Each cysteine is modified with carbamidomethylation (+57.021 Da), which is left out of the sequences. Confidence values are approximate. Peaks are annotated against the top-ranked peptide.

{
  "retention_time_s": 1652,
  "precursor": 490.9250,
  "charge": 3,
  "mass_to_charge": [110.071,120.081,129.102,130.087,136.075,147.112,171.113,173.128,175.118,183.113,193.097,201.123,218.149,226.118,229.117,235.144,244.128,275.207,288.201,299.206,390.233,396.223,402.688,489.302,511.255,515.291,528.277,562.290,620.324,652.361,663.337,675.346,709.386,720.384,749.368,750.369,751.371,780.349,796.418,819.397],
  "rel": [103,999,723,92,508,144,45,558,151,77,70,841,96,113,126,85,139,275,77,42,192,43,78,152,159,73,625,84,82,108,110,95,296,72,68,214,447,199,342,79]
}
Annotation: 147.11 -> y1+ +K; 275.21 -> y2+ +K; 390.23 -> y3+ +D; 489.30 -> y4+ +V; 652.36 -> y5+ +Y; 709.39 -> y6+ +G; 796.42 -> y7+ +S; 299.21 -> b3+ +KAV; 528.28 -> b5+ +ND; 675.35 -> b6+ +F; 819.40 -> b8+ +SG; 129.10 -> y1-H2O+; 130.09 -> y1-NH3+; 183.11 -> b2-NH3+; 396.22 -> b4-NH3+; 511.26 -> b5-NH3+; 171.11 -> internal AV; 244.13 -> internal DK; 120.08 -> immonium F; 136.08 -> immonium Y
Assignment: KAVNDFSGYVDKK
Est. probability: 99%
Chemical formula: C66H103N17O21; Precursor mass error: +1.2 ppm; Taxon: Nasonia vitripennis

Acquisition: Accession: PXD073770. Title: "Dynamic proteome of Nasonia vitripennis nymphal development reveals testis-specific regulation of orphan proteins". Sample species: Nasonia vitripennis. Digested with trypsin. Measured on Q Exactive HF.